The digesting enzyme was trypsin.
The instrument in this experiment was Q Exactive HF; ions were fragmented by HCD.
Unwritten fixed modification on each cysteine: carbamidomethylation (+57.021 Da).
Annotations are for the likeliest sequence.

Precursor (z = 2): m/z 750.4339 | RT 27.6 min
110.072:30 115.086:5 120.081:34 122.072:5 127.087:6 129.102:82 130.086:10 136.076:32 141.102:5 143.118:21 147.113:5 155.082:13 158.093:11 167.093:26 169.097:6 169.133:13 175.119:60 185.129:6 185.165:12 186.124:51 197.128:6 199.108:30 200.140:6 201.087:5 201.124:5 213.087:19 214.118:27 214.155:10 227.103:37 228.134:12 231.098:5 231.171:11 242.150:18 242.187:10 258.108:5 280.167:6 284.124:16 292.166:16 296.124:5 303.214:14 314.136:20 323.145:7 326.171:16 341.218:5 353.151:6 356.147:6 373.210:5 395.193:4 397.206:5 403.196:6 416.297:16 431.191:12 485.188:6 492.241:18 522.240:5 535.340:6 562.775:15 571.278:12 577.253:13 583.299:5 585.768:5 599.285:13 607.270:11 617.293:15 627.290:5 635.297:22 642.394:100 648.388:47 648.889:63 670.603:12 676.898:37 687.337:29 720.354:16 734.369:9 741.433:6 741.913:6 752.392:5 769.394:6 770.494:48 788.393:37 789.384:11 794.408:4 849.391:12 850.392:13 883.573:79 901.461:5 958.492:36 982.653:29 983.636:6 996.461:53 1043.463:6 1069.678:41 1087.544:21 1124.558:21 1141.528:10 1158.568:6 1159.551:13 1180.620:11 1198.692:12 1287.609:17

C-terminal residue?
Arginine [R].

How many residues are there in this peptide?
It has 13 residues.

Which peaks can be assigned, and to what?
175.119	y1 +R
303.214	y2 +K
416.297	y3 +L
642.394	y5 +PE
770.494	y6 +K
883.573	y7 +L
1069.678	y9 +SV
535.340	y9++
648.388	y11++ +PE
676.898	y12++ +G
431.191	b4
617.293	b6 +SV
158.093	y1-NH3
599.285	b6-H2O
1180.620	b11-NH3
403.196	a4
741.433	precursor-H2O++
741.913	precursor-NH3++
284.124	internal-GPE
296.124	internal-PES-H2O
314.136	internal-PES
120.081	F immonium
648.889	y11++ isotope

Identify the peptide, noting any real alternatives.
{"FGPESVLKPELKR": "99%"}

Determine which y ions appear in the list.
y1, y2, y3, y5, y6, y7, y9, y11 and y12.

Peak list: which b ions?
b4 and b6.